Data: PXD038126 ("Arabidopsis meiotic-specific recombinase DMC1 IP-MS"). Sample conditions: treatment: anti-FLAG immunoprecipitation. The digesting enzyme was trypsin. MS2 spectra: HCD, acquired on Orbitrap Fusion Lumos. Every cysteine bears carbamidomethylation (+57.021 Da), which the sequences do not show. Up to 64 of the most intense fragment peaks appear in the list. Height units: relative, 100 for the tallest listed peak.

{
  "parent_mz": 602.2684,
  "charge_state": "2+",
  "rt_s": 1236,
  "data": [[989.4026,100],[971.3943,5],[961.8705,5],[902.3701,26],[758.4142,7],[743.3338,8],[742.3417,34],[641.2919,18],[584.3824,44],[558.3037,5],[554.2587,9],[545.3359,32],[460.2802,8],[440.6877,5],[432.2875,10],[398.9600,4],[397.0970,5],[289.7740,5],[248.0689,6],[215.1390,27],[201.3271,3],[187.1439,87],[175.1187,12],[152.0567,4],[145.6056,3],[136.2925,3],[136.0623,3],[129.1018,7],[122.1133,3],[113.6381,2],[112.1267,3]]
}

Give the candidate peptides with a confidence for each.
TLSCTSSYER (near certain)

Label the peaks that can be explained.
989.4026 -> y8; 187.1439 -> a2; 742.3417 -> y6; 215.1390 -> b2; 902.3701 -> y7; 641.2919 -> y5; 175.1187 -> y1; 554.2587 -> y4; 248.0689 -> internal SC; 971.3943 -> y8-H2O